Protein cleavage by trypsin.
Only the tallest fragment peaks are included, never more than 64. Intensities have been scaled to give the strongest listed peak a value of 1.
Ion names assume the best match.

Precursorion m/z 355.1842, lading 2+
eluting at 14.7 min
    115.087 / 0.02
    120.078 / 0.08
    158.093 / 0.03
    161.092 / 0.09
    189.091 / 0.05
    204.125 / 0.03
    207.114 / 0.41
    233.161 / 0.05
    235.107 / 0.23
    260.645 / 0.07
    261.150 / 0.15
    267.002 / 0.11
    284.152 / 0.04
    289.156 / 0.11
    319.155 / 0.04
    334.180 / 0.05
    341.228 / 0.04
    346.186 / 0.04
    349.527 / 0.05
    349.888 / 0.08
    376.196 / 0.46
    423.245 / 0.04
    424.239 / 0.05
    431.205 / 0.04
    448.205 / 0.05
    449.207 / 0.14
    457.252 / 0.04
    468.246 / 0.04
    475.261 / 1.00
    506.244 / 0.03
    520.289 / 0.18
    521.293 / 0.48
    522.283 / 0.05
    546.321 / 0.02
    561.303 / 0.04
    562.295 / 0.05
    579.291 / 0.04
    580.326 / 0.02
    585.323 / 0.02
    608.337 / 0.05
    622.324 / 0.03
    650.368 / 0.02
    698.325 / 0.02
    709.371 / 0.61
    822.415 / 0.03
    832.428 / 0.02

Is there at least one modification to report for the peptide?
No modification to report.

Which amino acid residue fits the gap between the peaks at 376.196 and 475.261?
Gap 99.065: valine (V), residue mass 99.068.

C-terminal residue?
R (arginine).

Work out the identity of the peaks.
immonium F 120.078
y_1-NH3 158.093
a_2 207.114
b_2 235.107
y_3 289.156
b_3 334.180
precursor-H2O++ 346.186
y_4 376.196
y_5-H2O 457.252
y_5 475.261
y_6 622.324

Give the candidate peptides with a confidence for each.
SFVSGGR
Confidence: strong, 95%

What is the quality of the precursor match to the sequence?
m/z calculated: 355.1850. Resulting error: -2.3 ppm.